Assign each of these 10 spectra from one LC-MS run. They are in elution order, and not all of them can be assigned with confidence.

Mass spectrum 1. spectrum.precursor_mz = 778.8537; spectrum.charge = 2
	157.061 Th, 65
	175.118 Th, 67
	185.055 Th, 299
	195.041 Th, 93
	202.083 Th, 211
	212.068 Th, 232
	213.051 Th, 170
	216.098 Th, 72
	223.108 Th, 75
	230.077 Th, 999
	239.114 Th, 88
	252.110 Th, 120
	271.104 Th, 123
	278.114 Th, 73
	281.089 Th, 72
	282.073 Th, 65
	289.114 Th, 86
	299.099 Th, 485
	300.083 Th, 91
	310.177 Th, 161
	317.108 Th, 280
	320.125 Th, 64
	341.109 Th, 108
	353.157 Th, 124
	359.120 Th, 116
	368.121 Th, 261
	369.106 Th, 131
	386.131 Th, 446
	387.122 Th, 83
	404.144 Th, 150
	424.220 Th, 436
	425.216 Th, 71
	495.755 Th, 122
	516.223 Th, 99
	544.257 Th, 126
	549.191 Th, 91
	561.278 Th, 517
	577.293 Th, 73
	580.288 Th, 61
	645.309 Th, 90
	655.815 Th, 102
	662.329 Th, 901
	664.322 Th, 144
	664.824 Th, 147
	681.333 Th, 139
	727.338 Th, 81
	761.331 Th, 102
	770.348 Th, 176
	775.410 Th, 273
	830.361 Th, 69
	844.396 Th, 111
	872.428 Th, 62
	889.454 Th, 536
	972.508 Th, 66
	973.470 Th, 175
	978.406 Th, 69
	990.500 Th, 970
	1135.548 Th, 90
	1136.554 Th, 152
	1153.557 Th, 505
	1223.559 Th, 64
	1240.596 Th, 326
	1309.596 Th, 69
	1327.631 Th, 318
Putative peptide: DNSSYTNITHNYK [very strong]
Elemental formula: C66H97N19O25
Monoisotopic mass: 1555.6903 Da
Matched intensity: 81%
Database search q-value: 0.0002
Precursor neutral mass: 1555.693 Da
Ion assignments: 202.083 a2+, 212.068 b2-H2O+, 213.051 b2-NH3+, 216.098 internal TN, 230.077 b2+, 239.114 internal TH, 252.110 internal HN, 278.114 internal NY, 289.114 a3+, 299.099 b3-H2O+, 300.083 b3-NH3+, 310.177 y2+, 317.108 b3+, 353.157 internal THN, 386.131 b4-H2O+, 404.144 b4+, 424.220 y3+, 495.755 y8++, 516.223 internal THNY, 544.257 y4-NH3+, 549.191 b5-H2O+, 561.278 y4+, 577.293 y9++, 645.309 y5-NH3+, 655.815 y11-NH3++, 662.329 y5+, 664.322 y11++, 664.824 y11++ iso1, 770.348 precursor-NH3++, 775.410 y6+, 872.428 y7-NH3+, 889.454 y7+, 973.470 y8-NH3+, 978.406 b9-H2O+, 990.500 y8+, 1135.548 y9-H2O+, 1136.554 y9-NH3+, 1153.557 y9+, 1223.559 y10-NH3+, 1240.596 y10+, 1327.631 y11+

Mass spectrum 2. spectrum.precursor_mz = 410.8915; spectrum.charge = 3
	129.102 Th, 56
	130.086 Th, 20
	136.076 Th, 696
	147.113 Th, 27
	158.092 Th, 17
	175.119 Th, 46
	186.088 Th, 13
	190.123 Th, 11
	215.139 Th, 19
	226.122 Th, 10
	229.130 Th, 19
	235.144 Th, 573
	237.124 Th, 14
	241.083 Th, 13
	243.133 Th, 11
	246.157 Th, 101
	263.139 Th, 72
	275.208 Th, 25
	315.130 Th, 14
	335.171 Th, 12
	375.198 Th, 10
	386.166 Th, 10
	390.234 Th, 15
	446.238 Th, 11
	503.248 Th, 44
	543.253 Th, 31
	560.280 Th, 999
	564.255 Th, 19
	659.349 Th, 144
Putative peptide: LEEENILDKK [strong]
Elemental formula: C53H91N13O20
Monoisotopic mass: 1229.6503 Da
Matched intensity: 6%
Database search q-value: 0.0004
Precursor neutral mass: 1229.653 Da
Ion assignments: 129.102 y1-H2O+, 130.086 y1-NH3+, 147.113 y1+, 215.139 a2+, 243.133 b2+, 275.208 y2+, 390.234 y3+

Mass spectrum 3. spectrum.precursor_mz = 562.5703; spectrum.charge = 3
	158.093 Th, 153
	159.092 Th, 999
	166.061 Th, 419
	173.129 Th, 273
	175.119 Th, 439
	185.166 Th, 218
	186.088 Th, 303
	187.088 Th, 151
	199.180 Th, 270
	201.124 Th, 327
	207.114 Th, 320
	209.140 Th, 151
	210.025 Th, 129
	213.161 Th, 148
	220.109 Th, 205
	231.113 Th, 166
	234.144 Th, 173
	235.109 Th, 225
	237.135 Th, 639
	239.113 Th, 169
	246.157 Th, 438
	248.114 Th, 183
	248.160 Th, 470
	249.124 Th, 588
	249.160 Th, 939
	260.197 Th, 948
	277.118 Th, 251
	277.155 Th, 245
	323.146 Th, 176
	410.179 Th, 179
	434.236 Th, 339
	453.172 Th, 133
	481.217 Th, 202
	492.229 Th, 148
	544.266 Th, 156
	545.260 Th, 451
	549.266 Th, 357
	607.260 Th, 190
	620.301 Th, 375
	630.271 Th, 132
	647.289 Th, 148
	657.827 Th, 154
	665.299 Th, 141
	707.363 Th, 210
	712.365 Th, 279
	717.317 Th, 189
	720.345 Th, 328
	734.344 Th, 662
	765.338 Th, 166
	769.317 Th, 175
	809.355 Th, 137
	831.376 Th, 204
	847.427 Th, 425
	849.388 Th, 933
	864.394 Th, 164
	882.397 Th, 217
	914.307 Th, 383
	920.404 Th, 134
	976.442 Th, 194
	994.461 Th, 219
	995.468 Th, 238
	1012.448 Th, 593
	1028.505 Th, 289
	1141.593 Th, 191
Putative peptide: YASSDSYFHAC(+57.02)YSK [weak]
Precursor neutral mass: 1684.689 Da
Ion assignments: 207.114 a2+, 234.144 y2+, 235.109 b2+, 630.271 y10-H2O++, 765.338 y6+

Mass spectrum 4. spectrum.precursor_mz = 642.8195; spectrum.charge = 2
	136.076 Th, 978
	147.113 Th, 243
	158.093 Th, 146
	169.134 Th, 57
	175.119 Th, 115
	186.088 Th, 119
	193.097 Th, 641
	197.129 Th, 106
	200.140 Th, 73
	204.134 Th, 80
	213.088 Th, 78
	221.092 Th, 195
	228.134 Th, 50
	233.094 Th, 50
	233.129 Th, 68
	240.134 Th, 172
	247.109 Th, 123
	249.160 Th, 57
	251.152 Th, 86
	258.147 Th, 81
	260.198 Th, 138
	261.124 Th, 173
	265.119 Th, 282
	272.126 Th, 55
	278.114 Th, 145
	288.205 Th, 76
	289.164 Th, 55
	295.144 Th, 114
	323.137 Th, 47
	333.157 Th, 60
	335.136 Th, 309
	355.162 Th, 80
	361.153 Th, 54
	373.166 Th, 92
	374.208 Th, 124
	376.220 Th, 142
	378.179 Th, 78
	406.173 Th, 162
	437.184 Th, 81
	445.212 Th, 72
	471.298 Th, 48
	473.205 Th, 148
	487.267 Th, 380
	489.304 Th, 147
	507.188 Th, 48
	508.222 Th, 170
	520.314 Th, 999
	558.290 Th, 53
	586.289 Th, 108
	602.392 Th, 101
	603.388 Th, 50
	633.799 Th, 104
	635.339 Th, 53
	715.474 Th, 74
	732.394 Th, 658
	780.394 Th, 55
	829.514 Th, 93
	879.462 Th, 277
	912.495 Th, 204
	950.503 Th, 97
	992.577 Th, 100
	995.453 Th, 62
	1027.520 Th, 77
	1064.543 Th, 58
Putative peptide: GYNAFPDPYIK [very strong]
Elemental formula: C62H85N13O17
Monoisotopic mass: 1283.6186 Da
Matched intensity: 60%
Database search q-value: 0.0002
Precursor neutral mass: 1283.624 Da
Ion assignments: 136.076 Imm-Y, 147.113 y1+, 158.093 internal NA-CO, 186.088 internal NA, 193.097 a2+, 213.088 internal PD, 221.092 b2+, 233.129 internal PY-CO, 260.198 y2+, 261.124 internal PY, 278.114 internal YN, 333.157 internal NAF, 335.136 b3+, 374.208 internal PYI, 378.179 a4+, 406.173 b4+, 473.205 internal PDPY, 520.314 y4+, 586.289 internal PDPYI, 635.339 y5+, 732.394 y6+, 879.462 y7+, 950.503 y8+, 1064.543 y9+

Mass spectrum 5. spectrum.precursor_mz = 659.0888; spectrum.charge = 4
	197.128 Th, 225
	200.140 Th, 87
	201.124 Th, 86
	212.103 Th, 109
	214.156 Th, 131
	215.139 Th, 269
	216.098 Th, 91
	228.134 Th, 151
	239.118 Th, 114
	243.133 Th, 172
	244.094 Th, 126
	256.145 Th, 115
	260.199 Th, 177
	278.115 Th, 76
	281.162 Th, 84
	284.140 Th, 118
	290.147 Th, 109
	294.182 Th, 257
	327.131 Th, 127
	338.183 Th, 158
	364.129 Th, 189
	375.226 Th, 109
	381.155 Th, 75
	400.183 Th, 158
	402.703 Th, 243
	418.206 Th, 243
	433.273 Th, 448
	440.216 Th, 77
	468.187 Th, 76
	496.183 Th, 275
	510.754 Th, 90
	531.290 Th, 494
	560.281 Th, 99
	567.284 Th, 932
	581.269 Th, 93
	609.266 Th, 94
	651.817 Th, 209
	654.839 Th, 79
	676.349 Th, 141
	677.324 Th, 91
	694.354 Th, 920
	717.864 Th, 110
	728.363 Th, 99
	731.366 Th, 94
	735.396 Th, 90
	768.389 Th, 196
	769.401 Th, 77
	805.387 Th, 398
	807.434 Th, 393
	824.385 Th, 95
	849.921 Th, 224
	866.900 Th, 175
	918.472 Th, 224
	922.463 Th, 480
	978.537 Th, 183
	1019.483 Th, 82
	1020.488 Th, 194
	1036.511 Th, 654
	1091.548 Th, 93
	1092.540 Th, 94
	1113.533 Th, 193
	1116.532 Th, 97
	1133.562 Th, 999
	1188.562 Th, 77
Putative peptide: QLSIHNELYTNENVDKDINVFK [strong]
Elemental formula: C116H181N31O39
Monoisotopic mass: 2632.3133 Da
Matched intensity: 19%
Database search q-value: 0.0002
Precursor neutral mass: 2632.326 Da
Ion assignments: 197.128 y3++, 214.156 a2+, 281.162 b5-H2O++, 294.182 y2+, 338.183 b6-H2O++, 381.155 internal HNE, 402.703 b7-H2O++, 717.864 y12++, 731.366 y18+++, 768.389 y13++, 805.387 b7-NH3+, 849.921 y14++, 918.472 b8-NH3+, 1019.483 y17-NH3++

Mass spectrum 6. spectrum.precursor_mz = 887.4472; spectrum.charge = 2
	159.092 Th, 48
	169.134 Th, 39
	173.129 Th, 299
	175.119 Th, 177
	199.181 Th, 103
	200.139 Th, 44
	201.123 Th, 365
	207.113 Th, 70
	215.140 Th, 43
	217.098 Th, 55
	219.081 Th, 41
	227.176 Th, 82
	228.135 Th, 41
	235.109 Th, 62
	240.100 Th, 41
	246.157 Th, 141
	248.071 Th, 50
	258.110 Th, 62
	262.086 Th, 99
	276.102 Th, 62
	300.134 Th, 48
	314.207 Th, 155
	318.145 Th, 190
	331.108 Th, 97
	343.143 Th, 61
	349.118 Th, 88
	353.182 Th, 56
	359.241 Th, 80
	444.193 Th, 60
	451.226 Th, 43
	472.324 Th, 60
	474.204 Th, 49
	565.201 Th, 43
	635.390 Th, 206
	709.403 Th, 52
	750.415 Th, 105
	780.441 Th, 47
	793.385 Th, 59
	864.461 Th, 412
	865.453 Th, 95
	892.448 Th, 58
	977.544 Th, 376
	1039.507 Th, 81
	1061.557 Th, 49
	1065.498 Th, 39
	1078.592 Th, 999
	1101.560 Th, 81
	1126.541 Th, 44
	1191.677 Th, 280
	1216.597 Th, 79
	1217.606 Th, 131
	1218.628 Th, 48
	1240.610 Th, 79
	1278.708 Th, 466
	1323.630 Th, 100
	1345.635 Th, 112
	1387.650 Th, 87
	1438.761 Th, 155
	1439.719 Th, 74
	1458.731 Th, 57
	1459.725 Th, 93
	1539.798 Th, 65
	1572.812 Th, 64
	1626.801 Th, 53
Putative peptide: FSTC(+57.02)SITLNDYLIAR [very strong]
Elemental formula: C78H124N20O25S
Monoisotopic mass: 1772.8767 Da
Matched intensity: 67%
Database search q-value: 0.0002
Precursor neutral mass: 1772.880 Da
Ion assignments: 173.129 internal SI-CO, 175.119 y1+, 199.181 internal LI-CO, 200.139 internal LN-CO, 201.123 internal SI, 207.113 a2+, 215.140 internal IT, 217.098 b2-H2O+, 227.176 internal LI, 228.135 internal LN, 235.109 b2+, 246.157 y2+, 248.071 internal C(+57.02)S, 262.086 internal TC(+57.02), 318.145 b3-H2O+, 331.108 internal STC(+57.02)-H2O, 349.118 internal STC(+57.02), 359.241 y3+, 472.324 y4+, 635.390 y5+, 750.415 y6+, 864.461 y7+, 977.544 y8+, 1061.557 y9-NH3+, 1078.592 y9+, 1191.677 y10+, 1278.708 y11+, 1539.798 y13+

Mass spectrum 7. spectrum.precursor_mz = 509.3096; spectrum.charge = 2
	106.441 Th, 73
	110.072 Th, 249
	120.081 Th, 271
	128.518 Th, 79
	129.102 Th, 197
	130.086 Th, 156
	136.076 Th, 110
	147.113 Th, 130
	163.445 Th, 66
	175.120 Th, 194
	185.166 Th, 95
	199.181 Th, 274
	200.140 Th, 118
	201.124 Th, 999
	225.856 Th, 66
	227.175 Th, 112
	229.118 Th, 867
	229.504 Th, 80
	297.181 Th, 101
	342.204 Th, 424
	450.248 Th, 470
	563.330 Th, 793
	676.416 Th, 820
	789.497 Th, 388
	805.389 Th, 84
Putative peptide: DLLIIGFAR [very strong]
Elemental formula: C48H80N12O12
Monoisotopic mass: 1016.6019 Da
Matched intensity: 78%
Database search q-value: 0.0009
Precursor neutral mass: 1016.605 Da
Ion assignments: 120.081 Imm-F, 175.120 y1+, 199.181 internal LL-CO, 201.124 a2+, 227.175 internal LL, 229.118 b2+, 342.204 b3+, 450.248 y4+, 563.330 y5+, 676.416 y6+, 789.497 y7+

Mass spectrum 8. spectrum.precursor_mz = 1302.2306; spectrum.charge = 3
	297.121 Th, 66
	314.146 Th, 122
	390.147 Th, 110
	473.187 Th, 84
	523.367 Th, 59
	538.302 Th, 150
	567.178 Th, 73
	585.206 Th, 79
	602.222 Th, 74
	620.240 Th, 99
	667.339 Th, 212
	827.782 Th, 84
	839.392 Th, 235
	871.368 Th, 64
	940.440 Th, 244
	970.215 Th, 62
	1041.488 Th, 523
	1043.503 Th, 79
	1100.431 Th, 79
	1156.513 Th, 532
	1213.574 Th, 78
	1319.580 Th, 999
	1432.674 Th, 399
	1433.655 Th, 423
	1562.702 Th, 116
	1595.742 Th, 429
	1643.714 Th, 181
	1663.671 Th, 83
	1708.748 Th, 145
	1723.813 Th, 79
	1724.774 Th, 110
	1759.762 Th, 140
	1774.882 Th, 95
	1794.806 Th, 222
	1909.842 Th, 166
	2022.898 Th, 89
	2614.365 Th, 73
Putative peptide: SGNMTEYDNMC(+57.02)TLHDILDAQYIYDTTGDESYLR [strong]
Elemental formula: C165H246N42O62S3
Monoisotopic mass: 3903.6550 Da
Matched intensity: 68%
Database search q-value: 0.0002
Precursor neutral mass: 3903.670 Da
Ion assignments: 390.147 b4+, 473.187 b5-H2O+, 538.302 y4+, 602.222 b6-H2O+, 620.240 b6+, 667.339 y5+, 839.392 y7+, 940.440 y8+, 1041.488 y9+, 1156.513 y10+, 1319.580 y11+, 1432.674 y12+, 1595.742 y13+, 1723.813 y14+, 1794.806 y15+, 1909.842 y16+, 2022.898 y17+

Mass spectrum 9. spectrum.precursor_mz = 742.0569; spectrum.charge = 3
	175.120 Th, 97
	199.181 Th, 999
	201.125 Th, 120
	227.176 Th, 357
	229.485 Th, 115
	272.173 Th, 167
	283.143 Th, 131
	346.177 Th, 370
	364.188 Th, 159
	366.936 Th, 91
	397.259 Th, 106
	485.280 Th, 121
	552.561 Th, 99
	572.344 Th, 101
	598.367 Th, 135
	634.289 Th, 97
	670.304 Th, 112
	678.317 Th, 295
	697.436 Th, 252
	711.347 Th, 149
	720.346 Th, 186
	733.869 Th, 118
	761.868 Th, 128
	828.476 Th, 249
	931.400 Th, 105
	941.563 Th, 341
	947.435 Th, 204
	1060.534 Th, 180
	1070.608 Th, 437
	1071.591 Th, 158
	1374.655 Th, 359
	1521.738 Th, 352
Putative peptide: IIYSLIFGEQINEC(+57.02)FLHK [strong]
Elemental formula: C104H158N24O28S
Monoisotopic mass: 2223.1398 Da
Matched intensity: 46%
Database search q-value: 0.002
Precursor neutral mass: 2223.149 Da
Ion assignments: 199.181 a2+, 227.176 b2+, 346.177 internal IYS-H2O, 364.188 internal IYS, 397.259 y3+, 572.344 b5-H2O+, 947.435 y7+, 1060.534 y8+, 1374.655 y11+, 1521.738 y12+

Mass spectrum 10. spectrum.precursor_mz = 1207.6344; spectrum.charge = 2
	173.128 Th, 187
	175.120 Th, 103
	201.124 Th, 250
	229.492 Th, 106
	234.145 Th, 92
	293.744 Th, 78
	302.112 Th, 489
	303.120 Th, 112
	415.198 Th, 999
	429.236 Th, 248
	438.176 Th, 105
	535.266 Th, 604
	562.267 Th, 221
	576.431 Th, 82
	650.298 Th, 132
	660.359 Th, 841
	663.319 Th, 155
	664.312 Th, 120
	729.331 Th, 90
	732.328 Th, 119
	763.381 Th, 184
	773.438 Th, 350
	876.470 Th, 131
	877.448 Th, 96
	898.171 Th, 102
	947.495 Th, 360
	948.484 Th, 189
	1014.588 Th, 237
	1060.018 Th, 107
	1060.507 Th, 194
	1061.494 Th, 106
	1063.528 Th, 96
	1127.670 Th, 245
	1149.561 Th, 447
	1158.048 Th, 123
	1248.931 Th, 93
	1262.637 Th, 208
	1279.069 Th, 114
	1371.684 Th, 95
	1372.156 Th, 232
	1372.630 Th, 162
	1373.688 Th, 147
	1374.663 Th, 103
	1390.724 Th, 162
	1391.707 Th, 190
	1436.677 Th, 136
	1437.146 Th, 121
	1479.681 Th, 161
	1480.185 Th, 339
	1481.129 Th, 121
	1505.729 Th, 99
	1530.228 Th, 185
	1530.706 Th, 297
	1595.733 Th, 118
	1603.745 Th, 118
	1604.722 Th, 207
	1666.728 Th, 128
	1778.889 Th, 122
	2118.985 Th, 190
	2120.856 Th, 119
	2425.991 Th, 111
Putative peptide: SLLDVQEEC(+57.02)NVILQLPTEVSK [strong]
Elemental formula: C104H176N26O37S
Monoisotopic mass: 2413.2410 Da
Matched intensity: 20%
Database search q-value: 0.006
Precursor neutral mass: 2413.254 Da
Ion assignments: 173.128 a2+, 201.124 b2+, 234.145 y2+, 429.236 b4+, 660.359 y6+, 773.438 y7+, 1014.588 y9+, 1127.670 y10+

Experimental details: Protease used: trypsin. The fragments were produced by HCD.